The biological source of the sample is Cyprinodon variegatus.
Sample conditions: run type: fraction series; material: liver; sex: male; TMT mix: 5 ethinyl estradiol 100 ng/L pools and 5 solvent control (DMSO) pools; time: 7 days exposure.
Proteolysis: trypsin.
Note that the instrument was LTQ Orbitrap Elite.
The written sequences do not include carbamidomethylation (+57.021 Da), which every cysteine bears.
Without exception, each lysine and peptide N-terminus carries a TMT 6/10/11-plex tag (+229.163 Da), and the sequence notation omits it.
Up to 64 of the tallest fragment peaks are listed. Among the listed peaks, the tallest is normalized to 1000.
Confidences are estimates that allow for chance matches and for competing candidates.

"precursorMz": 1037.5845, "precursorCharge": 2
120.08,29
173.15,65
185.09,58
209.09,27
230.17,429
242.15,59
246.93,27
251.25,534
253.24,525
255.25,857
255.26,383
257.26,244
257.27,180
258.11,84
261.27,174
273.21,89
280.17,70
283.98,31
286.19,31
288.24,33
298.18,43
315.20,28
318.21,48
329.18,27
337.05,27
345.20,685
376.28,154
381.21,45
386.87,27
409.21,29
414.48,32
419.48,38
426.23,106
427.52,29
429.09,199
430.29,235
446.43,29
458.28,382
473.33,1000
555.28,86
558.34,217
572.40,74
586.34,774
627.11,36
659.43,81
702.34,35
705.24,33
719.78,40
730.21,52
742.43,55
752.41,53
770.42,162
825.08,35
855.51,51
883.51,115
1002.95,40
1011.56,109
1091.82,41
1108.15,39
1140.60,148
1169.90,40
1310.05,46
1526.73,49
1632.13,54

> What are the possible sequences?
  DIQPSLQEFQSVPK (prob. 99%)

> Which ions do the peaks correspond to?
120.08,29 immonium F
173.15,65 unassigned
185.09,58 PS internal
209.09,27 unassigned
230.17,429 whole tag
242.15,59 IQ internal
246.93,27 unassigned
251.25,534 unassigned
253.24,525 unassigned
255.25,857 unassigned
255.26,383 unassigned
257.26,244 unassigned
257.27,180 unassigned
258.11,84 QE internal
261.27,174 unassigned
273.21,89 unassigned
280.17,70 PSL-H2O internal
283.98,31 unassigned
286.19,31 unassigned
288.24,33 unassigned
298.18,43 PSL internal
315.20,28 unassigned
318.21,48 unassigned
329.18,27 SLQ internal
337.05,27 unassigned
345.20,685 b1
376.28,154 y1
381.21,45 unassigned
386.87,27 unassigned
409.21,29 unassigned
414.48,32 unassigned
419.48,38 unassigned
426.23,106 IQPS internal
427.52,29 unassigned
429.09,199 unassigned
430.29,235 a2
446.43,29 unassigned
458.28,382 b2
473.33,1000 y2
555.28,86 PSLQE internal
558.34,217 a3
572.40,74 y3
586.34,774 b3
627.11,36 unassigned
659.43,81 y4
702.34,35 PSLQEF internal
705.24,33 unassigned
719.78,40 unassigned
730.21,52 unassigned
742.43,55 a5
752.41,53 b5-H2O
770.42,162 b5
825.08,35 unassigned
855.51,51 a6
883.51,115 b6
1002.95,40 unassigned
1011.56,109 b7
1091.82,41 unassigned
1108.15,39 unassigned
1140.60,148 b8
1169.90,40 unassigned
1310.05,46 unassigned
1526.73,49 unassigned
1632.13,54 unassigned

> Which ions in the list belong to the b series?
b1, b2, b3, b5, b6, b7 and b8.